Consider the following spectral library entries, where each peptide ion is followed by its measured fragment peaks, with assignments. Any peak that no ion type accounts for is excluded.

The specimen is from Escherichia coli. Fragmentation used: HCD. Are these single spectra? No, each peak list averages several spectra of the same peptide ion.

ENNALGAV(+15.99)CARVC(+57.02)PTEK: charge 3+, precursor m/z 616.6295
* 129.102=109 [y(1)-H2O]
* 130.086=64 [y(1)-NH3]
* 147.113=122 [y(1)]
* 226.082=219 [b(2)-H2O]
* 227.065=21 [b(2)-NH3]
* 244.093=108 [b(2)]
* 258.145=84 [y(2)-H2O]
* 276.155=86 [y(2)]
* 299.171=22 [internal NAL]
* 300.131=17 [internal NNA]
* 310.140=40 [internal PTE-H2O]
* 328.153=22 [internal PTE]
* 340.125=524 [b(3)-H2O]
* 341.111=61 [b(3)-NH3]
* 358.136=51 [b(3)]
* 377.203=29 [y(3)]
* 411.162=253 [b(4)-H2O]
* 429.173=34 [b(4)]
* 456.245=99 [y(4)-H2O]
* 474.256=439 [y(4)]
* 524.247=19 [b(5)-H2O]
* 625.305=999 [y(11) 2+]
* 1249.609=44 [y(11)]
Probability correct: 0.99